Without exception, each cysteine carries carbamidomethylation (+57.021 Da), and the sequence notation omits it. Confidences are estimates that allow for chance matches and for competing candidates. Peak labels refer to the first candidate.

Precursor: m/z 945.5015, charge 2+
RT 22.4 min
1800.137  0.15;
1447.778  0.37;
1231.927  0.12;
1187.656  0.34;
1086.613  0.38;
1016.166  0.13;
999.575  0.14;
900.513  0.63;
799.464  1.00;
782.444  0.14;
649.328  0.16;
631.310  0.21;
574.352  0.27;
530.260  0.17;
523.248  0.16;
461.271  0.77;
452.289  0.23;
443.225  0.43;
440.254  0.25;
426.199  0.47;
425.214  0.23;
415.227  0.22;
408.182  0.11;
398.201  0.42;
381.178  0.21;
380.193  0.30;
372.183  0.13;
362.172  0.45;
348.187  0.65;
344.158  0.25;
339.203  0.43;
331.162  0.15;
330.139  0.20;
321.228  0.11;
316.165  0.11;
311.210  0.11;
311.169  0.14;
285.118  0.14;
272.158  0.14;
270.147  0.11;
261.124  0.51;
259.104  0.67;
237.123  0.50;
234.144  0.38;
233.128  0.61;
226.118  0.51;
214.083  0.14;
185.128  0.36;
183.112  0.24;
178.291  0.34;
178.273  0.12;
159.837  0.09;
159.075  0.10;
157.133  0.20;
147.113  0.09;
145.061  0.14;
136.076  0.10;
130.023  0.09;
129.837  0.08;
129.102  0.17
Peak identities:
147.113,y1
234.144,y2
348.187,y3
461.271,y4
574.352,y5
799.464,y7
900.513,y8
999.575,y9
1086.613,y10
1187.656,y11
1447.778,y13
185.128,b2
272.158,b3
443.225,b5
129.102,y1-H2O
331.162,y3-NH3
782.444,y7-NH3
311.169,b4-H2O
425.214,b5-H2O
426.199,b5-NH3
523.248,b6-NH3
157.133,a2
415.227,a5
145.061,internal-SG
159.075,internal-AS
226.118,internal-PQ
233.128,internal-PY-CO
259.104,internal-SGN
261.124,internal-PY
330.139,internal-ASGN
339.203,internal-PQI
344.158,internal-PYT-H2O
362.172,internal-PYT
136.076,imm. Y
Suggested sequence: LASGNPYTSVTPQIINSK
Estimated probability: 99%
Chemical formula: C83H136N22O28
Calculated mass: 1888.9894 Da
Mass error: -0.5 ppm
Share of listed intensity explained: 71%
Bonds covered: 13 of 17
Observed mass: 1888.988 Da

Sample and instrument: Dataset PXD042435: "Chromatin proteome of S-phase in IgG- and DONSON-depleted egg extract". Material from Xenopus laevis was analysed. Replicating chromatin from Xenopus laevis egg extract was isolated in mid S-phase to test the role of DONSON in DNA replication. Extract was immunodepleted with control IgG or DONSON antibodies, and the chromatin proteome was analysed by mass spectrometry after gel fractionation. Experimental condition: material: egg extract replicating chromatin; fraction: band 06. Proteolysis was carried out with trypsin. These spectra were measured on Orbitrap Fusion Lumos.